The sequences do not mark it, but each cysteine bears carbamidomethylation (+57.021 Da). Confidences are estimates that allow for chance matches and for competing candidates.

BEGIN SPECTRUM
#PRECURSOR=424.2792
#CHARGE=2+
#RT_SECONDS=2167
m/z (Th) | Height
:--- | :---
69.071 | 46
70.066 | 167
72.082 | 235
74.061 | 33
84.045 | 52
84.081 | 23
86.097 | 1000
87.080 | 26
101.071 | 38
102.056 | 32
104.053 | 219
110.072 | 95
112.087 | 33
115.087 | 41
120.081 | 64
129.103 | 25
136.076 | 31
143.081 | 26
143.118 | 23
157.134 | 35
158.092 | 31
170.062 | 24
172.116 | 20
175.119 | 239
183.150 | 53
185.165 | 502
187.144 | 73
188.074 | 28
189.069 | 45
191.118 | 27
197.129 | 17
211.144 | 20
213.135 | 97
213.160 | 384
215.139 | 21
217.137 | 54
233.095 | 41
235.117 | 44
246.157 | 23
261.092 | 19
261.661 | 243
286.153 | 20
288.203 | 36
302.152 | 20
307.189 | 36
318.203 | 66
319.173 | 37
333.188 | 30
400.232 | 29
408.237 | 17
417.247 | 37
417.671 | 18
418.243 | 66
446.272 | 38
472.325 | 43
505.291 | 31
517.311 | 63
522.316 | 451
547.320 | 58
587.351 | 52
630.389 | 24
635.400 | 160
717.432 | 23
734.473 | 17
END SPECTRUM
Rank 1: LVLPHLR (99%)
Modifications: none
Precursor error: -0.1 ppm
Share of listed intensity explained: 68%
Bond coverage: 5 of 6
Protein match: Short-chain dehydrogenase/reductase SDR (FRAAL1958, Q0RPC5)
Taxon: Frankia alni
Order not shown by the fragments: P4-H5
Fragment ions:
- imm L/I, 86.10
- a2, 185.17
- y4, 522.32
- b2, 213.16
- y4^2, 261.66
- y1, 175.12
- imm V, 72.08
- imm P, 70.07
- y5, 635.40
- imm H, 110.07
- y5^2, 318.20
- internal LP-CO, 183.15
- internal PH, 235.12
- y2, 288.20
- imm R-NH3, 112.09
- y1-NH3, 158.09
- y4-NH3, 505.29
- internal LP, 211.14
- y3-NH3, 408.24
- y6, 734.47

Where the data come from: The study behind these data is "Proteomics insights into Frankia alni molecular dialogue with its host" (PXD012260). Organism(s): Frankia alni ACN14a. Conditions of this sample: strain: ACN14a. Protease for the digest: trypsin. Data acquired on Q Exactive.